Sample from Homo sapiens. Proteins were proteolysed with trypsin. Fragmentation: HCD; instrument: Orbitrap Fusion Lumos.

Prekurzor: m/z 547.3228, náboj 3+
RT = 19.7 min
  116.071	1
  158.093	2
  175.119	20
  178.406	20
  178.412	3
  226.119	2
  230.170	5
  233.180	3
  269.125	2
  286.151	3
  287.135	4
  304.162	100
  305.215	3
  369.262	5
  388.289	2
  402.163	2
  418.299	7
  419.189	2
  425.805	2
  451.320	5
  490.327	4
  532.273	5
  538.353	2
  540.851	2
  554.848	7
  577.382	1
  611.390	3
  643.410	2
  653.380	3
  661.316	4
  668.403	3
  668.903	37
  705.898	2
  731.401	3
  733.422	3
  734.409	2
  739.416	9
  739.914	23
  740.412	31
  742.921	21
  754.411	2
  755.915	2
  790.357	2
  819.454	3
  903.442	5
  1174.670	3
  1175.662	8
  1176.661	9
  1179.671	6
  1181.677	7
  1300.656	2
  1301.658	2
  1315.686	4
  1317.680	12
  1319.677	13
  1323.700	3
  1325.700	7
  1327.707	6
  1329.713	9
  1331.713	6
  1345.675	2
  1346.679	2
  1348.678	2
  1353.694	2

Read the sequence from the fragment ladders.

The 3+ precursor at m/z 547.3228 corresponds to a neutral mass of 1638.947 Da.

y ladder, starting at 19.018 for water plus a proton, read from the C-terminus:
y1 175.119: +156.101 = R
y2 304.162: +129.043 = E
y3 419.189: +115.027 = D
y4 532.273: +113.084 = L/I
y5 661.316: +129.043 = E
y6 790.357: +129.041 = E
y7 903.442: +113.085 = L/I
Delta mass, final y ion to intact peptide (MH+): 736.51 = K(+304.21) with the terminal +304.21

With a calculated mass of 1638.944 Da, (tmtpro)-K(tmtpro)IEELDER is the matched peptide. These steps cannot tell L from I.

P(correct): 99%
Peak identities: {"304.16": "y2", "668.90": "b6^2", "175.12": "y1", "554.85": "b4^2", "903.44": "y7", "532.27": "y4", "369.26": "b1^2", "661.32": "y5", "490.33": "b3^2", "287.14": "y2-NH3", "305.22": "tag ion", "611.39": "b5^2", "286.15": "y2-H2O", "733.42": "b7^2", "790.36": "y6", "425.81": "b2^2", "158.09": "y1-NH3", "402.16": "y3-NH3", "419.19": "y3"}